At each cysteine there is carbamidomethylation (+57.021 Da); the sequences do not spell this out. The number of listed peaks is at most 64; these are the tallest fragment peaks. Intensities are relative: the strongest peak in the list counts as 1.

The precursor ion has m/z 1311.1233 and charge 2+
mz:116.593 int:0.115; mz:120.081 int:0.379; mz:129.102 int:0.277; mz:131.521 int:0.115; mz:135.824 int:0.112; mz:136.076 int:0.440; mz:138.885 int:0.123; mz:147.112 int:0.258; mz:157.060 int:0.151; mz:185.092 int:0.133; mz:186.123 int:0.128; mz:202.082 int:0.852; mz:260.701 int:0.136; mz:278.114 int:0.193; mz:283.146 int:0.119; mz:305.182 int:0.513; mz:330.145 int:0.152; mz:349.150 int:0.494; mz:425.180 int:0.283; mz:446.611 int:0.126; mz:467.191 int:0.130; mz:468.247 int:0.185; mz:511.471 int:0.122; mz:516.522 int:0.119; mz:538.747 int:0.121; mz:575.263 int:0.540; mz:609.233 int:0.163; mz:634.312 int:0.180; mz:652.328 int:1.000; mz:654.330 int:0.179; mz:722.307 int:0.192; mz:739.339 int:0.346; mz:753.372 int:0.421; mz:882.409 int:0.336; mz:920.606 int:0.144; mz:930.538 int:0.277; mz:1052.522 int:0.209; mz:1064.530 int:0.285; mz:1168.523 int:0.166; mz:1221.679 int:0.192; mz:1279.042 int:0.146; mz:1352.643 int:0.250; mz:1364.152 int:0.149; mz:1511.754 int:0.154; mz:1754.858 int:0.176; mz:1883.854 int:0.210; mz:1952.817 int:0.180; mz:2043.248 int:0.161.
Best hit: SNFYNLEGSVSAGKDAVETPSYSAK - fairly high, 90%
Formula: C114H173N29O42 | Monoisotopic mass: 2620.2293 Da | Precursor error: +1.1 ppm | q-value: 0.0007 | Source protein: Apolipoprotein B-100 isoform X1 (apobb.1, A0A1S3M8X5) | Species: Salmo salar | Measured neutral mass: 2620.232 Da | Order not shown by the fragments: S1-N2, Y4-L6, E7-D15, A16-V17, P20-S21, S23-A24
Fragment matches: y1 = 147.112; y3 = 305.182; y4 = 468.247; y6 = 652.328; y7 = 753.372; y8 = 882.409; y10 = 1052.522; b2 = 202.082; b3 = 349.150; b6 = 739.339; y1-H2O = 129.102; y6-H2O = 634.312; b5-NH3 = 609.233; b6-NH3 = 722.307; int(PS) = 185.092; int(GK) = 186.123; int(YN) = 278.114; int(NFY) = 425.180; imm. F = 120.081; imm. Y = 136.076

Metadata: Species sampled: Salmo salar. Naive Atlantic salmon were challenged with the amoeba Paramoeba perurans, the cause of amoebic gill disease, and gill and serum were sampled from unchallenged controls and at 2, 3, 4, 7, 9, 11 and 14 days post-inoculation (four fish per timepoint). Label-free proteomics compared each timepoint with naive controls to characterise the early host immune response. This deposit holds serum runs only. Serum diluted in Tris/SDS buffer, reduced with DTT, FASP clean-up, iodoacetamide alkylation, trypsin digestion, C18 StageTip desalting; 60 min C18 nanoLC gradient, Q Exactive data-dependent top-12 HCD, label-free. Sample details: material: blood serum. enzyme=trypsin. The fragmentation method was HCD, and the measurements were made on Q Exactive.